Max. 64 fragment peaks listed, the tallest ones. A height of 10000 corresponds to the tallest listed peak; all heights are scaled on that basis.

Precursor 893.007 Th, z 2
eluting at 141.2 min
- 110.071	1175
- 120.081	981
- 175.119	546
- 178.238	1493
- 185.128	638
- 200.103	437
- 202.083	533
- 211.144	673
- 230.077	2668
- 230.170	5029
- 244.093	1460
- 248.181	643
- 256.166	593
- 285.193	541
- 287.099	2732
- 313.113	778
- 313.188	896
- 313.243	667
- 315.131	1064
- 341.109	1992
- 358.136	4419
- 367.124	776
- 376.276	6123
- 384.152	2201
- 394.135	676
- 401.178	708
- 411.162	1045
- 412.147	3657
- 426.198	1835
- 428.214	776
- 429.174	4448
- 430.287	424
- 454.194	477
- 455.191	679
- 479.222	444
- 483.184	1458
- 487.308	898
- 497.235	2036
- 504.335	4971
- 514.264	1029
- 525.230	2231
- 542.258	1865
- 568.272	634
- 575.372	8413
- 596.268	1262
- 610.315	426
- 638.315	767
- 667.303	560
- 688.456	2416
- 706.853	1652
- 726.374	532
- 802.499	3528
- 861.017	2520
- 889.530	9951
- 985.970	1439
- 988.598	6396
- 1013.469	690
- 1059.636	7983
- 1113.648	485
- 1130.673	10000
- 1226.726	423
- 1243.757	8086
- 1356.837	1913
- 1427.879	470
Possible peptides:
#1 NDGAAILAAVSNIAQK(tmt), probability 0.99
Modified residues: a TMT 6/10/11-plex tag on K16
Elemental formula: C74[13C]4H134N21[15N]O25
Theoretical neutral mass: 1783.9995 Da
Share of listed intensity explained: 80%
Bonds covered: 14 of 15
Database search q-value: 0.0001
Organism: Felis catus
Peak identities: 185.128 internal AI | 200.103 internal AQ | 202.083 a2 | 230.077 b2 | 230.170 tag ion | 244.093 internal DGA | 256.166 internal AAI | 287.099 b3 | 313.188 internal IAQ | 315.131 internal DGAA | 341.109 b4-NH3 | 358.136 b4 | 376.276 y1 | 401.178 a5 | 411.162 b5-H2O | 412.147 b5-NH3 | 429.174 b5 | 487.308 y2-NH3 | 504.335 y2 | 514.264 a6 | 525.230 b6-NH3 | 542.258 b6 | 575.372 y3 | 638.315 b7-NH3 | 688.456 y4 | 726.374 b8 | 802.499 y5 | 889.530 y6 | 988.598 y7 | 1059.636 y8 | 1113.648 y9-NH3 | 1130.673 y9 | 1226.726 y10-NH3 | 1243.757 y10 | 1356.837 y11 | 1427.879 y12

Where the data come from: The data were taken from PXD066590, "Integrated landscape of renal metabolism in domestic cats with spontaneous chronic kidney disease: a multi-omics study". The sample was obtained from Felis catus. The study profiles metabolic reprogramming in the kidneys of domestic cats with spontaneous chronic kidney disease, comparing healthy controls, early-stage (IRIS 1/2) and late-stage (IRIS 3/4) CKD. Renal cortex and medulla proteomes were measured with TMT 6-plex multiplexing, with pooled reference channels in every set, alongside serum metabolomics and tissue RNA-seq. Sample details: material: kidney medulla. Peptides were generated by digestion with trypsin. Data acquired on Orbitrap Fusion Lumos.